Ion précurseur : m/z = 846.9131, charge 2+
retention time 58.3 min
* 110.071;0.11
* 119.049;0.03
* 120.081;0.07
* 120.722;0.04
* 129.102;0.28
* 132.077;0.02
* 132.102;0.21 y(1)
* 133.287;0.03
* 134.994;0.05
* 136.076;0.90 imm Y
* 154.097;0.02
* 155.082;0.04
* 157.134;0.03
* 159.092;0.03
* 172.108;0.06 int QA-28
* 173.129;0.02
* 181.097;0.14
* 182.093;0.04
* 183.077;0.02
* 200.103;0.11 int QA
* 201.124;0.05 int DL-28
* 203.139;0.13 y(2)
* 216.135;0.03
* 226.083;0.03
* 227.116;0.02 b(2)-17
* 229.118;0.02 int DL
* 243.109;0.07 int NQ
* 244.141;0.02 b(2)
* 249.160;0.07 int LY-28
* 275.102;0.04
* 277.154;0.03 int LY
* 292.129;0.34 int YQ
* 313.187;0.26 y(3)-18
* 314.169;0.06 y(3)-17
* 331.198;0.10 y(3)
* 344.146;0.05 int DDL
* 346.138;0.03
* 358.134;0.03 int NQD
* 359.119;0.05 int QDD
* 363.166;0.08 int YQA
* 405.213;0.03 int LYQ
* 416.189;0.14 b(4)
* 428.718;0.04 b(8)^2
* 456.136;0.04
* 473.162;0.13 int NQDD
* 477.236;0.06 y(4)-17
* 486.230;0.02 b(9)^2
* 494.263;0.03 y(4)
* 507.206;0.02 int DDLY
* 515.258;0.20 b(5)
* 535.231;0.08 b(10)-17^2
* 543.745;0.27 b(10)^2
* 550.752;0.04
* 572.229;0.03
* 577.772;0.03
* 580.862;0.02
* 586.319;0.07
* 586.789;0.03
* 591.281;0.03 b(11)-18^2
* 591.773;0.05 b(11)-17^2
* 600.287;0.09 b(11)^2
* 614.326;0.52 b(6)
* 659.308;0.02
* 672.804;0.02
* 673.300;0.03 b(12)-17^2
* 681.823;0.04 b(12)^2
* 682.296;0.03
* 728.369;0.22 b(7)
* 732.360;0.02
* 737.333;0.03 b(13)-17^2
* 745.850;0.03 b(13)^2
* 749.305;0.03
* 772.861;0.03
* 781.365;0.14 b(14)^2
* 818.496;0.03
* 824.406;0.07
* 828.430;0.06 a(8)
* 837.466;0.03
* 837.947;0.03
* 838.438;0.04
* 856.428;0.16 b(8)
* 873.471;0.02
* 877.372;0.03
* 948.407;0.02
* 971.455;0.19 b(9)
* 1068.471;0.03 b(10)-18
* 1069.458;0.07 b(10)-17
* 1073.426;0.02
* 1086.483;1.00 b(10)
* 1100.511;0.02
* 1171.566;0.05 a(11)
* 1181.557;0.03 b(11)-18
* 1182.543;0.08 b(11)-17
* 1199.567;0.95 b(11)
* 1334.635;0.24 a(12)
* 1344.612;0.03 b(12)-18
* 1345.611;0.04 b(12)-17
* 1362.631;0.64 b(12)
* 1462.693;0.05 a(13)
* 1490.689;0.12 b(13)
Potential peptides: {"SRGDVVNQDDLYQAL": "high, 99%"}
Modified residues: none | Calculated monoisotopic mass: 1691.8115 Da | Precursor mass error: +0.1 ppm | Bond coverage: 12 of 14 | Protein's organism: Homo sapiens | Stretches of unproven order: S1-R2, G3-D4

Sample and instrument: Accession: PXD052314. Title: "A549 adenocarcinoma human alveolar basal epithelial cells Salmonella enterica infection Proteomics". Species in the dataset: Escherichia coli and Homo sapiens. Sample details: strain: A549; material: cells. Measurement was carried out with no protease digestion. MS/MS on Orbitrap Exploris 480, fragmentation by HCD.